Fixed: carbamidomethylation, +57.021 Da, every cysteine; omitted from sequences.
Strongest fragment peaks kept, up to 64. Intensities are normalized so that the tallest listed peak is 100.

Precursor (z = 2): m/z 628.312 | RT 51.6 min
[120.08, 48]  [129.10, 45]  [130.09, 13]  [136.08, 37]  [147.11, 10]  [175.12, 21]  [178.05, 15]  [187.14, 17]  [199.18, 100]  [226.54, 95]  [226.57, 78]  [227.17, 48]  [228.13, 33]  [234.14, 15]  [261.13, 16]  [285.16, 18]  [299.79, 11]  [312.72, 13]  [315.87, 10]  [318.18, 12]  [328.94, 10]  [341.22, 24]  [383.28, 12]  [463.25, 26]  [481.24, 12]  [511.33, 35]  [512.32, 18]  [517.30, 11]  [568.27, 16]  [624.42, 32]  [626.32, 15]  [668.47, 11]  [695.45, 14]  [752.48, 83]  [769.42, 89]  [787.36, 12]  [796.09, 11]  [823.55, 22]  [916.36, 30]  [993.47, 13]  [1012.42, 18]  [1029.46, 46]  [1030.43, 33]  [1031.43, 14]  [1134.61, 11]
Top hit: IILGCMSYGNK (confidence 99%)
Modifications: only the fixed ones
Matched intensity: 30%
Bonds covered: 6 of 10
Protein match: NADP-dependent oxidoreductase domain-containing protein (FOMPIDRAFT_1026254, S8EXJ8)
Residues: 23-33
Measured neutral mass: 1254.609 Da
Assigned peaks: 147.11: y1+; 318.18: y3+; 481.24: y4+; 568.27: y5+; 916.36: y8+; 1029.46: y9+; 227.17: b2+; 129.10: y1-H2O+; 130.09: y1-NH3+; 1012.42: y9-NH3+; 199.18: a2+; 136.08: imm(Y)
Likely interfering peptide: RLLQLAGVEDCYTQSK, 3+, precursor 627.66. Ions: 234.14: y2+; 383.28: b3+; 463.25: y4+; 511.33: b4+; 695.45: b6+; 752.48: b7+

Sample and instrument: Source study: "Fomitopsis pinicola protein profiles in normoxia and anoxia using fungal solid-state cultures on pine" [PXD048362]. Derived from Fomitopsis pinicola. The peptides result from digestion with trypsin. The peptides were measured on Orbitrap Exploris 480.